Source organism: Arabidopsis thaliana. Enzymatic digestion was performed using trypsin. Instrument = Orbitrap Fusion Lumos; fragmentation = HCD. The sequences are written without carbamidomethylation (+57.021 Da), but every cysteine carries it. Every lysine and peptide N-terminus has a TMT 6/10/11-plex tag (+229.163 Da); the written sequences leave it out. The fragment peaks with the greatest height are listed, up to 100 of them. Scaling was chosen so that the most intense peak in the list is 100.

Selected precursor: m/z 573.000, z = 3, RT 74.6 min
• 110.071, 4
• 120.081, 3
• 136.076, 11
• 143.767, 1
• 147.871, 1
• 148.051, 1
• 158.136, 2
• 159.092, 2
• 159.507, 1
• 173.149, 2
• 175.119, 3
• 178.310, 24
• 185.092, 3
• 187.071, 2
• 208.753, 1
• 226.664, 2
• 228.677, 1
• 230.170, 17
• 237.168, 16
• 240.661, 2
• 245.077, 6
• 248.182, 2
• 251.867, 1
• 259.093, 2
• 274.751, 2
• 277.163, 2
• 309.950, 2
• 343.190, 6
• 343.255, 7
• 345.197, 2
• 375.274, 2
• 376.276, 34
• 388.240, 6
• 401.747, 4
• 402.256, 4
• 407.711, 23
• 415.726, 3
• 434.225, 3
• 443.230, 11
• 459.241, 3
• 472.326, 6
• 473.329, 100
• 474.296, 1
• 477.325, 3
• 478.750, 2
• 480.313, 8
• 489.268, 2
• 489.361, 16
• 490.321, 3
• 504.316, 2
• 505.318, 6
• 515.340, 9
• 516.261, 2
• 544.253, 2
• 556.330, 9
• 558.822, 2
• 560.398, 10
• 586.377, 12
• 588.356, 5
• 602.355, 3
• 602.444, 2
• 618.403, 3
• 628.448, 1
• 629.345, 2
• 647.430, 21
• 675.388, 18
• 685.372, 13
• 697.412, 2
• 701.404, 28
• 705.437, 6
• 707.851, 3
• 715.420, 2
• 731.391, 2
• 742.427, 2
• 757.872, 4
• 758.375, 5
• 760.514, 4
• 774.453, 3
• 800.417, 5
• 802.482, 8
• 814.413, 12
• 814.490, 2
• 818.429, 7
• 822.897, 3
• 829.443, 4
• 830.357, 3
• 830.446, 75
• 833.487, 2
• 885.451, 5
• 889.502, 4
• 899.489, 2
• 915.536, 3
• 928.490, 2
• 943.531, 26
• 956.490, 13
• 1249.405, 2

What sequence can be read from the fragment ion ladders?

With a charge of 3+, the precursor at m/z 573.000 amounts to 1715.978 Da as a neutral molecule.

y ions, from the C-terminus, starting at water plus a proton (19.018):
y1 376.276: +357.258 = K(+229.16)
y2 473.329: +97.053 = P
y3 588.356: +115.027 = D
y4 675.388: +87.032 = S
y5 774.453: +99.065 = V
How far from the last y ion to MH+? 942.53 = a stretch that the mass alone does not identify

Starting from a proton (1.007), the b series reads from the N-terminus:
b2 402.256: +401.249 = a gap that could be A + T, after taking off the terminal +229.16
b3 515.340: +113.084 = L/I
b4 586.377: +71.037 = A
b5 701.404: +115.027 = D
b6 830.446: +129.042 = E
b7 943.531: +113.085 = L/I

These singly charged ions give only part of the sequence: [gap 401.249]LADELVSDPK. Any L could be I.

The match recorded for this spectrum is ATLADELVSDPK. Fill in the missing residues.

401.249 Da is (+229.16)-AT, whose residues add up to 401.248.
The peptide's calculated mass is 1715.971 Da.

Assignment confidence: 0.99
Explained peaks: y2 (473.329), b6 (830.446), y1 (376.276), b5 (701.404), b7 (943.531), y4 (675.388), whole tag (230.170), y2²⁺ (237.168), b4 (586.377), b3 (515.340), DE internal (245.077), y3 (588.356), b2 (402.256), a7 (915.536), y5 (774.453), AD internal (187.071)